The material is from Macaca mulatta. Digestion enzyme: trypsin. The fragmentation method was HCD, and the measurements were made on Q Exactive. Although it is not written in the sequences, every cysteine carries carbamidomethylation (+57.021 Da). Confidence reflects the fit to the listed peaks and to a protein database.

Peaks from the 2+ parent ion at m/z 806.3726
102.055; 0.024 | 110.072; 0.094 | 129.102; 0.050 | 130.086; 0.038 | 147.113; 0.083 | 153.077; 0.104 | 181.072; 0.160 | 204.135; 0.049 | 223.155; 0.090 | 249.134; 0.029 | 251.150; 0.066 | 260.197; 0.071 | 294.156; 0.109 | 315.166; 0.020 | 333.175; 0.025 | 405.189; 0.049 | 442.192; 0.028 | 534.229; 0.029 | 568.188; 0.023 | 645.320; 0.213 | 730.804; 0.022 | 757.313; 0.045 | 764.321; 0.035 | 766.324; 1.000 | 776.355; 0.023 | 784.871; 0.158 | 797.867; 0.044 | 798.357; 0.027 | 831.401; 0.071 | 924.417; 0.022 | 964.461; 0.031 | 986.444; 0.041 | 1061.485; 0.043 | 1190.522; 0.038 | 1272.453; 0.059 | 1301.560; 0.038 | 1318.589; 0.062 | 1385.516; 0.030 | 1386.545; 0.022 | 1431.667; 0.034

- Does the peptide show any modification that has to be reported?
  Yes, this peptide has carbamylation on the N-terminus.

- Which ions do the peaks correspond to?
  147.113 (y1); 204.135 (y2); 333.175 (y3); 645.320 (y6); 831.401 (y7); 1061.485 (y9); 1190.522 (y10); 1318.589 (y11); 1431.667 (y12); 181.072 (b1); 294.156 (b2); 129.102 (y1-18); 130.086 (y1-17); 315.166 (y3-18); 1301.560 (y11-17); 405.189 (b3-17); 534.229 (b4-17); 764.321 (b6-17); 153.077 (a1); 797.867 (precursor-17^2+); 442.192 (int(PSQE)); 102.055 (imm(E)); 110.072 (imm(H))

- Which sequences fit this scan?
  (carb)-HIQETEWPSQEGK, probability 90%

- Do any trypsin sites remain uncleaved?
  Zero.

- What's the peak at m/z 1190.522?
  Assignment for m/z 1190.522: y10, i.e. the last 10 residues (ETEWPSQEGK), charge 1+.